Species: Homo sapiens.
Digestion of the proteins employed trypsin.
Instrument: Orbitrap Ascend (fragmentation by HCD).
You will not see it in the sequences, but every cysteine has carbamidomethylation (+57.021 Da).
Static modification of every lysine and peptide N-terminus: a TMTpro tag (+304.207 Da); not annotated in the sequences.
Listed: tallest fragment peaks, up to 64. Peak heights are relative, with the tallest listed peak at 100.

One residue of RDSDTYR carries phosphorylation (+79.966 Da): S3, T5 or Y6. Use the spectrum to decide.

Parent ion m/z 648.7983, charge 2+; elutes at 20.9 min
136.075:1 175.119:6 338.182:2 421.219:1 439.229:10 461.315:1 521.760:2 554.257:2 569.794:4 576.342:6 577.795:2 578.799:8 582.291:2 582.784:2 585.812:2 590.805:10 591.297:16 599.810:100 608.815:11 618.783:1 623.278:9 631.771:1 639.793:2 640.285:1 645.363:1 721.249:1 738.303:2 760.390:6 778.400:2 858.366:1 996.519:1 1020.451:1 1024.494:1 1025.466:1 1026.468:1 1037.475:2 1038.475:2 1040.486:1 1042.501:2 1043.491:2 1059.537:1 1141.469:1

A fit to y3 at 439.229, y4 at 554.257 and b4 at 858.366 is obtained with S3 and not with T5. The signal assigned to y2 at 338.182, y3 at 439.229 and y4 at 554.257 is compatible with S3 and not with Y6. S3 bears the modification, and the peptide is RDS[Phospho]DTYR.

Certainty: 99%
Fragment ions:
y1 175.119
y2 338.182
y3 439.229
y4 554.257
y5 721.249
b1 461.315
b2 576.342
b4 858.366
y3-H2O 421.219
y5-H3PO4 623.278
y6-H3PO4 738.303
b3-H3PO4 645.363
b4-H3PO4 760.390
b6-H3PO4 1024.494
parent-H3PO4²⁺ 599.810
parent-H2O²⁺ 639.793
parent-NH3²⁺ 640.285
imm. Y 136.075